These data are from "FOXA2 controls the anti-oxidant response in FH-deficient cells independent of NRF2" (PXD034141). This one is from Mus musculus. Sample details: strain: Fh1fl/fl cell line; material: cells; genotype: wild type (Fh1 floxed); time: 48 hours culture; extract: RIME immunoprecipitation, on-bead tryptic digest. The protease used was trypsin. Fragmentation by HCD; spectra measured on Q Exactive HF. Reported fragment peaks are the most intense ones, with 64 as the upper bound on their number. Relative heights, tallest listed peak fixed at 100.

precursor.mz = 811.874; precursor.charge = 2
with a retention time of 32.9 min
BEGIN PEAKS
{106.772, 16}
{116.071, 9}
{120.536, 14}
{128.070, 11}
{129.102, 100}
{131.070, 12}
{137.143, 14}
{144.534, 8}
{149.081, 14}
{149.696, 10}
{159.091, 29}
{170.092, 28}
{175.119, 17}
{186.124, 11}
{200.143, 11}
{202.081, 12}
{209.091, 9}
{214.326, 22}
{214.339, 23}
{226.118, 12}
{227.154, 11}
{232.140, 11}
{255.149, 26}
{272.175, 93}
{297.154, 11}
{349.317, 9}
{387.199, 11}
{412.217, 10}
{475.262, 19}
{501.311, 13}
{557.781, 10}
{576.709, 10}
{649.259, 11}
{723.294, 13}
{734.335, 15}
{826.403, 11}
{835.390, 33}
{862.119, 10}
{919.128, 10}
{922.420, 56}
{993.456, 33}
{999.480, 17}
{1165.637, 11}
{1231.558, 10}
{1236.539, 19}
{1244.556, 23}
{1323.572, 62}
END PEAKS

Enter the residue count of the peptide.
Number of residues: 15.

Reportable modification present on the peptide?
No reportable modification.

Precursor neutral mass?
With 1.00728 as the proton mass, (m/z − 1.00728) × 2 = 1621.733 Da.

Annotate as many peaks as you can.
imm. W = 159.091 | y1 = 175.119 | internal-SN = 202.081 | a2 = 272.175 | b3 = 387.199 | y4 = 475.262 | y7 = 734.335 | y8 = 835.390 | y9 = 922.420 | y10 = 993.456 | y12 = 1236.539 | y13 = 1323.572

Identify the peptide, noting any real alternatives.
* WISNEASTGSDTAQR [99%]